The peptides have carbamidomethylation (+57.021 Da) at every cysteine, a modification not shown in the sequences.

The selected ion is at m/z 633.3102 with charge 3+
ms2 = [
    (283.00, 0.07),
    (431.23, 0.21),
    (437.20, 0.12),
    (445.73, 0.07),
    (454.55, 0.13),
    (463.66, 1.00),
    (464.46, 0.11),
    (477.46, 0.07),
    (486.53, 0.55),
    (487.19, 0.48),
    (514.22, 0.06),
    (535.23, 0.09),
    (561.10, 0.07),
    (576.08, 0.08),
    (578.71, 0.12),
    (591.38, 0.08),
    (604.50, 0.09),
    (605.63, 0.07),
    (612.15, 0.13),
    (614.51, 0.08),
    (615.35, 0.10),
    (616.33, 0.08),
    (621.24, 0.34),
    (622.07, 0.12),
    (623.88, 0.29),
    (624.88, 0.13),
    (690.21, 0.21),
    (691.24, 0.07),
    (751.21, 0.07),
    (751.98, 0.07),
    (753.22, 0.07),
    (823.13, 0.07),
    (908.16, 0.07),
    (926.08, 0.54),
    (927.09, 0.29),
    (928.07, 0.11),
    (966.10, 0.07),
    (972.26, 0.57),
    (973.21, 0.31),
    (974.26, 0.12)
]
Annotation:
- y(8), 926.08
- y(8)^2, 463.66
- y(11)^2 +PGQ, 604.50
- b(7), 690.21
- b(10) +PGQ, 972.26
- b(10)^2, 486.53
- b(11)^2 +P, 535.23
- b(12)^2 +S, 578.71
- y(8)-18, 908.16
- b(5)-18, 514.22
- b(10)-18^2, 477.46
- b(7) isotope, 691.24
- y(8) isotope, 927.09
- b(10) isotope, 973.21
Putative peptide: VVVHPSAPGQPSTM[Oxidation]AM[Oxidation]EK (weak, 60%)
Neutral mass: 1896.909 Da

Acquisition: The sample comes from Ceratopteris richardii. Experimental condition: run type: fraction series; material: frond extract; extract: native extract, size exclusion chromatography. The peptides come from proteins digested with trypsin. Measured on Orbitrap Fusion. Fragment tolerance: 0.5 m/z.